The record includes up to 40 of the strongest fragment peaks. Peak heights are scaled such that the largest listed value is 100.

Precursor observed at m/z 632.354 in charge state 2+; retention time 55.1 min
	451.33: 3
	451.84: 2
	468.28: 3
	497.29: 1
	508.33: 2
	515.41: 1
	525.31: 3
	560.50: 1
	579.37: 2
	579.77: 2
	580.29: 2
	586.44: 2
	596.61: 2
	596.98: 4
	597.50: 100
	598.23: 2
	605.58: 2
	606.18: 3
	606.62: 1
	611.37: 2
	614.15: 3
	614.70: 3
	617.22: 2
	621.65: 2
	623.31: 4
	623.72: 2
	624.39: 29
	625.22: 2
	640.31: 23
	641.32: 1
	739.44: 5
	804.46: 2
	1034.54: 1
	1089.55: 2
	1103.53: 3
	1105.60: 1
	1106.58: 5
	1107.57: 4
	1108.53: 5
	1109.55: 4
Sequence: (+304.21)-YGDVPGPVR
Posterior probability: 0.99
Mods: a TMTpro tag on the N-terminus
Chemical formula: C51[13C]7H91N13[15N]2O16
Monoisotopic mass: 1262.6944 Da
Bonds covered: 2 of 8
Protein: Ync (KY5_6040, A0A291QHM9)
Peak labels: 624.39 is y6, 468.28 is b1, 640.31 is b3, 508.33 is y5-NH3, 625.22 is y6 13C, 641.32 is b3 13C

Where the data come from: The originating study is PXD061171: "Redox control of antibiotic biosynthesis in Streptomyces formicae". Species sampled: Streptomyces formicae. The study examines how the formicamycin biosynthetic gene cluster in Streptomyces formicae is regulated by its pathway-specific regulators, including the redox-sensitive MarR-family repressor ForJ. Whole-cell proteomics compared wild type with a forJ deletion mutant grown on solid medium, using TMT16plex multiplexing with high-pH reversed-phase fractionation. Conditions of this sample: material: whole-cell biomass; medium: SFM agar; time: 5 days growth. Digestion was done with trypsin. For these measurements the instrument was Orbitrap Eclipse and fragmentation was done by CID. Fragments were measured at unit resolution, so match them within 0.5 m/z.